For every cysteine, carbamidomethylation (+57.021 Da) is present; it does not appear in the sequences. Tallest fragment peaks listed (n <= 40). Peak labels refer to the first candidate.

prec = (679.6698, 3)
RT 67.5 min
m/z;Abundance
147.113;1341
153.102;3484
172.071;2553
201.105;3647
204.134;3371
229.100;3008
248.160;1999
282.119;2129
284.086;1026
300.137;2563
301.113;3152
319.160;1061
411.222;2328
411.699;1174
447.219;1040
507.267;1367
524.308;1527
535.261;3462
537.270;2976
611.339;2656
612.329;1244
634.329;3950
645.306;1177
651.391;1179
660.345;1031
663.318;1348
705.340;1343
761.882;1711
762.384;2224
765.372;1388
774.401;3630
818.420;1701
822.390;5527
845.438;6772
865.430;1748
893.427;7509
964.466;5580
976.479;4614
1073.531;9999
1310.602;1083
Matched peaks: 147.113: y1, 201.105: int PM-CO, 229.100: int PM, 248.160: y2, 282.119: b3, 300.137: int APM, 411.222: y3, 411.699: b9++, 447.219: b10++, 507.267: a6, 524.308: y4, 535.261: b6, 537.270: y9++, 611.339: y5, 634.329: b7, 663.318: int PMAYSL, 765.372: b8, 774.401: y6, 822.390: b9, 845.438: y7, 865.430: a10, 893.427: b10, 964.466: b11, 976.479: y8, 1073.531: y9
Candidate peptides:
- SGHPGVVMGAAPMAYSLYTK | 0.99
Modified residues: none
Mass error: +0.8 ppm
Explained intensity: 75%
Protein: Transketolase (tkt, A0AAX1K0X2)
Location: 22-41
Neutral mass: 2035.988 Da
Residues the ladder does not order: S1-H3, P4-V6

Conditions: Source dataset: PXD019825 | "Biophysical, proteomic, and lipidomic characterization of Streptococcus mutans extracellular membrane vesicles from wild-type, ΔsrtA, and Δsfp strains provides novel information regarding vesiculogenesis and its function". Sample from Streptococcus mutans serotype C. Sample details: material: cytoplasmic membrane; medium: Terleckyj defined medium; genotype: srtA deletion. The digestion used trypsin. Mass spectrometer: Q Exactive HF.